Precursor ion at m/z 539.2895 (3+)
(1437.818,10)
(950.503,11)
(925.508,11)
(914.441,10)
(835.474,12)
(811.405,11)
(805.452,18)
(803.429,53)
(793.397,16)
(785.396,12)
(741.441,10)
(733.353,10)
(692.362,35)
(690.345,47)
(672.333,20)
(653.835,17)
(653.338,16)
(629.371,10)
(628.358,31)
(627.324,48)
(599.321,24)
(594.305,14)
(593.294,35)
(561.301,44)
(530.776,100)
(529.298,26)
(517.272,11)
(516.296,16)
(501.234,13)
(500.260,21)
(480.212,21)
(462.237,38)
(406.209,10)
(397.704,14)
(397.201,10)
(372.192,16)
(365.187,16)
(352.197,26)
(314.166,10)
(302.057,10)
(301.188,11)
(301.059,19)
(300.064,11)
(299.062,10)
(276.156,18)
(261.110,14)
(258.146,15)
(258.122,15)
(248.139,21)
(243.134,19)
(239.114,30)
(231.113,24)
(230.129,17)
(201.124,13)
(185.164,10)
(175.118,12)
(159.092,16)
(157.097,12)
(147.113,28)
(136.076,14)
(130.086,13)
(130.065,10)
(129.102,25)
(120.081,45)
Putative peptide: THLFQPSLVLDM(ox)AK 99%
PTMs: oxidation on M12
Elemental formula: C73H118N18O21S
Precursor mass error: +1.7 ppm
Matched intensity: 34%
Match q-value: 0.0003
Neutral mass: 1614.847 Da
Termini: one end was not made by the enzyme
Order not shown by the fragments: T1-H2, F4-Q5, P6-S7, M12-A13
Peak annotations:
(1437.818,10) unassigned
(950.503,11) unassigned
(925.508,11) unassigned
(914.441,10) unassigned
(835.474,12) unassigned
(811.405,11) b7
(805.452,18) y7
(803.429,53) unassigned
(793.397,16) b7-H2O
(785.396,12) unassigned
(741.441,10) unassigned
(733.353,10) unassigned
(692.362,35) y6
(690.345,47) unassigned
(672.333,20) unassigned
(653.835,17) unassigned
(653.338,16) unassigned
(629.371,10) unassigned
(628.358,31) unassigned
(627.324,48) b5
(599.321,24) unassigned
(594.305,14) unassigned
(593.294,35) y5
(561.301,44) unassigned
(530.776,100) unassigned
(529.298,26) y5-CH4SO
(517.272,11) unassigned
(516.296,16) unassigned
(501.234,13) unassigned
(500.260,21) unassigned
(480.212,21) y4
(462.237,38) unassigned
(406.209,10) b7++
(397.704,14) unassigned
(397.201,10) b7-H2O++
(372.192,16) unassigned
(365.187,16) y3
(352.197,26) b3
(314.166,10) b5++
(302.057,10) unassigned
(301.188,11) y3-CH4SO
(301.059,19) unassigned
(300.064,11) unassigned
(299.062,10) unassigned
(276.156,18) unassigned
(261.110,14) unassigned
(258.146,15) unassigned
(258.122,15) unassigned
(248.139,21) unassigned
(243.134,19) unassigned
(239.114,30) b2
(231.113,24) unassigned
(230.129,17) unassigned
(201.124,13) y2-NH3
(185.164,10) unassigned
(175.118,12) unassigned
(159.092,16) unassigned
(157.097,12) unassigned
(147.113,28) y1
(136.076,14) unassigned
(130.086,13) y1-NH3
(130.065,10) unassigned
(129.102,25) y1-H2O
(120.081,45) imm. F

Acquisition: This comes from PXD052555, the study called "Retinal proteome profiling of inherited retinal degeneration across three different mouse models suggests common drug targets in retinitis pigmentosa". organism=Mus musculus. Frozen retinas ground in liquid nitrogen, lysed in SDC buffer, reduced with TCEP, alkylated with chloroacetamide, digested with Lys-C and trypsin, desalted on C18; label-free DDA LC-MS/MS on Q Exactive, MaxQuant/MaxLFQ quantification. Sample details: material: retina; genotype: wild type; health: healthy; time: postnatal day 38; setting: dark rearing to postnatal day 28, then cyclic light rearing for 9 days; sex: male. The digest was prepared with trypsin. Setup: Q Exactive, HCD.